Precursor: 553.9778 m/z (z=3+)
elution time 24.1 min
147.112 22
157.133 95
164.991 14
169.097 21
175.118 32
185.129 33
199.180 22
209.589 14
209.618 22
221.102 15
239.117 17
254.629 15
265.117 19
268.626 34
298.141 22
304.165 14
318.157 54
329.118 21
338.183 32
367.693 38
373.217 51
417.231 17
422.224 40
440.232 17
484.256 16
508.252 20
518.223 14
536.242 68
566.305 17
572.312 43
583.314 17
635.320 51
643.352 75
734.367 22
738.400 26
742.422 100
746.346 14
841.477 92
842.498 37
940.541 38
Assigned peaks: y1 +R = 175.118 | y3 +PT = 373.217 | y5 +AQ = 572.312 | y6 +A = 643.352 | y7 +V = 742.422 | y8 +V = 841.477 | y9 +V = 940.541 | y14^2+ = 738.400 | b2 +AL = 185.129 | b6 = 583.314 | y4-NH3 = 484.256 | a2 = 157.133 | int(PA) = 169.097 | int(PAE) = 298.141 | int(THV) = 338.183 | int(PAETH) = 536.242
Candidate peptides:
1. ALPAETHVVVAAQPTR | confident
Formula: C73H122N22O22
Monoisotopic mass: 1658.9104 Da
Precursor mass error: +0.7 ppm
Intensity explained: 57%
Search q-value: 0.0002
Species: Homo sapiens
Neutral mass: 1658.912 Da
Residues whose order the peaks leave open: A1-L2, P3-T6, A12-Q13, P14-T15

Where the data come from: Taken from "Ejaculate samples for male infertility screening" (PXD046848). organism=Homo sapiens. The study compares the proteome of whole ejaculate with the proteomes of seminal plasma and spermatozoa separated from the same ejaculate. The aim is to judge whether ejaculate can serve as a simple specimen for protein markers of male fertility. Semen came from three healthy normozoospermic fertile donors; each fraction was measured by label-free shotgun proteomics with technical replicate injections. Experimental condition: material: spermatozoa; clinical group: healthy normozoospermic fertile. Enzymatic digestion was performed using trypsin. Instrument used: Q Exactive HF.